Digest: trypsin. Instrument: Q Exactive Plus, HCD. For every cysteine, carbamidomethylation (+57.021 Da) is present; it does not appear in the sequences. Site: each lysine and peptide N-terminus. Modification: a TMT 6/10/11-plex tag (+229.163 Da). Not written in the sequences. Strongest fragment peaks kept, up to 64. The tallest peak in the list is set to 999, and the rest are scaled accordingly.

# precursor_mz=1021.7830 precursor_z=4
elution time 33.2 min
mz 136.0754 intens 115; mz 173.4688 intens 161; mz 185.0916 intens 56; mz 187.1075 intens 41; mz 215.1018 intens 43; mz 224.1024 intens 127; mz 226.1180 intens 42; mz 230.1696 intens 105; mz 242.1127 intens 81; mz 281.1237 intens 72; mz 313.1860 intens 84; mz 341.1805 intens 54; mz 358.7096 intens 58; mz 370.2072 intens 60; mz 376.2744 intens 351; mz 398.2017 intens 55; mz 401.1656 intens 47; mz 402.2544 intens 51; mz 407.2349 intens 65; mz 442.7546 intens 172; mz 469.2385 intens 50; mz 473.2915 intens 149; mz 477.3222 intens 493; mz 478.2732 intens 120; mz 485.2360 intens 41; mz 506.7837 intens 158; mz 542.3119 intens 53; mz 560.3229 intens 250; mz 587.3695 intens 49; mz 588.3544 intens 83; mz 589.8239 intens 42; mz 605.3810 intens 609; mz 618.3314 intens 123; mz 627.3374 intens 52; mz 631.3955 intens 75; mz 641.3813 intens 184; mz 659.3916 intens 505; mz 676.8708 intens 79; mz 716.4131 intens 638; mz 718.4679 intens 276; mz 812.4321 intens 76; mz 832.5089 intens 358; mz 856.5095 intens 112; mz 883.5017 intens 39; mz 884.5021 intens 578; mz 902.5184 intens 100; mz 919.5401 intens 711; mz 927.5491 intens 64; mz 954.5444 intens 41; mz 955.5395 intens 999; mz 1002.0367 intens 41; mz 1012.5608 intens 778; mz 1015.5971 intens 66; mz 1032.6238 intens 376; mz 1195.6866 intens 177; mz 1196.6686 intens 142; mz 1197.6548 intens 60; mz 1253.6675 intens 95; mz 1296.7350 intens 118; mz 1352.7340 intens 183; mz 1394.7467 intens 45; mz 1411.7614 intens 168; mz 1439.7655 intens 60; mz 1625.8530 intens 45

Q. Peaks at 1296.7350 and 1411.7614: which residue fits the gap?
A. The observed gap, 115.0264, agrees with the residue mass of aspartate (D), 115.0269.

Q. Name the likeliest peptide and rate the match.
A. TAASVGPAAGPSGVSTTGFGTGLGEVDVDTYLSNLQTK (firm, 99%)

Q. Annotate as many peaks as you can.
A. b9 (955.5395) | b10 (1012.5608) | y6 (919.5401) | b6 (716.4131) | y3 (605.3810) | b8 (884.5021) | b5 (659.3916) | y2 (477.3222) | y7 (1032.6238) | y5 (832.5089) | y1 (376.2744) | y4 (718.4679) | b4 (560.3229) | b5-H2O (641.3813) | b14 (1352.7340) | y8 (1195.6866) | y10 (1411.7614) | b3 (473.2915) | internal GPS-H2O (224.1024) | y9 (1296.7350) | immonium Y (136.0754) | a8 (856.5095) | intact tag (230.1696) | y6-NH3 (902.5184) | b13 (1253.6675) | y3-NH3 (588.3544) | internal GPS (242.1127) | a5 (631.3955) | y7-NH3 (1015.5971) | a9 (927.5491) | b15 (1439.7655) | internal PS (185.0916) | internal SVGP (341.1805) | b4-H2O (542.3119) | b2 (402.2544) | y3-H2O (587.3695) | internal GEVD (401.1656) | y12 (1625.8530) | y10-NH3 (1394.7467) | internal VD (215.1018) | internal GPA (226.1180) | internal SV (187.1075)

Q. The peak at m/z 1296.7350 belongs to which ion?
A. The peak at m/z 1296.7350 comes from y9, that is, the last 9 residues (TYLSNLQTK), charge 1+.

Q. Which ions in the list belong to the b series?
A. b2, b3, b4, b5, b6, b8, b9, b10, b13, b14 and b15.

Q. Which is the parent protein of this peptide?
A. Nucleoporin NIC96 (NIC96, G0S024, Chaetomium thermophilum), residues 221 to 258.

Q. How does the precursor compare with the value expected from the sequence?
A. The computed m/z is 1021.7836; the error is therefore -0.6 ppm.